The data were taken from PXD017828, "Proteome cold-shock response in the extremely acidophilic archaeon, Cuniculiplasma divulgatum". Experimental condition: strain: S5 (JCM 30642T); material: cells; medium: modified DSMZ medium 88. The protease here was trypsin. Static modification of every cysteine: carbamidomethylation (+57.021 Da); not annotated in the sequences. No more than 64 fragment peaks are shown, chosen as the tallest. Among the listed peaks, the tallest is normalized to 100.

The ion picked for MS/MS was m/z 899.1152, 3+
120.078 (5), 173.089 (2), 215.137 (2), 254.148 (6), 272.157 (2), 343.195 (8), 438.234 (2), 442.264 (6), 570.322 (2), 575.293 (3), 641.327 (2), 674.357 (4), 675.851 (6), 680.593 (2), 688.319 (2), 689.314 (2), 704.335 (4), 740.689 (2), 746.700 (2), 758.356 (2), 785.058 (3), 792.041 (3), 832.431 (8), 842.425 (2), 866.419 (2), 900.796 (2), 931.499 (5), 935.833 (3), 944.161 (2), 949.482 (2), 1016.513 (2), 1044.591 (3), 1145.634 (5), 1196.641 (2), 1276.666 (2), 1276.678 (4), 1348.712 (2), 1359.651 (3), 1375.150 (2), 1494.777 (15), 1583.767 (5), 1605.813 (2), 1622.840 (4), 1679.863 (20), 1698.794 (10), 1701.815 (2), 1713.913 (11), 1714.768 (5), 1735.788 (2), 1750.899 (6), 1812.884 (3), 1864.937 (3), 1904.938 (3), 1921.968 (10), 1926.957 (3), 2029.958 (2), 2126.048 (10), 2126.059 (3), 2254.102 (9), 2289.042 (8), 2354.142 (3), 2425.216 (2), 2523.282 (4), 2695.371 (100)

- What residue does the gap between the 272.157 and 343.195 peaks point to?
  Difference 71.038, in line with alanine (A) (residue mass 71.037).

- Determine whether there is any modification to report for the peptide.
  None to report.

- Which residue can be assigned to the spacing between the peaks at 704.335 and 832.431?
  Observed 128.096, residue mass 128.095, matched to lysine (K).

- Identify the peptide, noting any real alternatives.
  ATVAVQGFGNAGQFAMTLVKEHFGSK
Posterior probability: 90%

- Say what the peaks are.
  immonium F (120.078); b2 (173.089); int(TL) (215.137); b3-H2O (254.148); b3 (272.157); b4 (343.195); y4 (438.234); b5 (442.264); b6 (570.322); y5 (575.293); y12 2+ (674.357); y6 (704.335); y7 (832.431); y8 (931.499); b11 (1016.513); y9 (1044.591); y10 (1145.634); y11 (1276.666); y13 (1494.777); y14-NH3 (1605.813); y14 (1622.840); y15 (1679.863); y16 (1750.899); y17 (1864.937); y18-NH3 (1904.938); y18 (1921.968); y20 (2126.048); y21 (2254.102); y24 (2523.282); parent (2695.371)

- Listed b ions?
  b2, b3, b4, b5, b6 and b11.